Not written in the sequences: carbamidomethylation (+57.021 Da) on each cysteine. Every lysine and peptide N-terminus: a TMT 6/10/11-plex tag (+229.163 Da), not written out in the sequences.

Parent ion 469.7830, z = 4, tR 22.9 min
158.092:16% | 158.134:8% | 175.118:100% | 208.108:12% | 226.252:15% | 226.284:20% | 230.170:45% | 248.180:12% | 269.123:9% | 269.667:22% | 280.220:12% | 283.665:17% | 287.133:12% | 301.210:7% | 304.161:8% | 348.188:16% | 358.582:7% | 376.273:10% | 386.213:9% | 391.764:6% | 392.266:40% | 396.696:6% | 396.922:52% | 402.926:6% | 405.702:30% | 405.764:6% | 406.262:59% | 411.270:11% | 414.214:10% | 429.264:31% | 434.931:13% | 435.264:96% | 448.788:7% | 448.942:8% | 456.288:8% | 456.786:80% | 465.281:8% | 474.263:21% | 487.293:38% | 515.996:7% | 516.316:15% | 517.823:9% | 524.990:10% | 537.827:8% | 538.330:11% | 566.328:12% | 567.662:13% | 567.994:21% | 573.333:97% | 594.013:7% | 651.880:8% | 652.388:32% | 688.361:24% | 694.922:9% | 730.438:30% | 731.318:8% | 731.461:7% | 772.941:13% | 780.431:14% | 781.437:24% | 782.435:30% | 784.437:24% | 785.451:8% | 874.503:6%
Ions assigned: 175.118 [y(1)]; 573.333 [y(5)]; 435.264 [b(5) 3+]; 396.922 [b(4) 3+]; 230.170 [whole tag]; 487.293 [b(7) 3+]; 652.388 [b(5) 2+]; 730.438 [b(7) 2+]; 688.361 [y(6)]; 474.263 [y(4)]; 158.092 [y(1)-NH3]; 287.133 [y(2)-NH3]; 524.990 [b(8) 3+]; 304.161 [y(2)]; 465.281 [precursor-H2O 4+]; 358.582 [b(3) 3+]
Proposed sequence: KKEDDVGIER (0.99)
Monoisotopic mass: 1875.1034 Da; Intensity explained: 45%; Bonds covered: 7 of 9; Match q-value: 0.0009; From protein: Zinc finger CCCH domain-containing protein 13 (ZC3H13, Q5T200); Position in protein: 970-979; Organism: Homo sapiens; Observed mass: 1875.103 Da

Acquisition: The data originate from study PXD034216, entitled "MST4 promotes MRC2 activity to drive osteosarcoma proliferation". The sample under study is from Homo sapiens. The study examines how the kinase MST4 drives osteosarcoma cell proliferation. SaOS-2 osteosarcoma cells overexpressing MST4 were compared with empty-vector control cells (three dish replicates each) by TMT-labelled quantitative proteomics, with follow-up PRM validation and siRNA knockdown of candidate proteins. The protein sample was treated with trypsin for digestion. Fragment spectra were generated by HCD and measured on Orbitrap Fusion.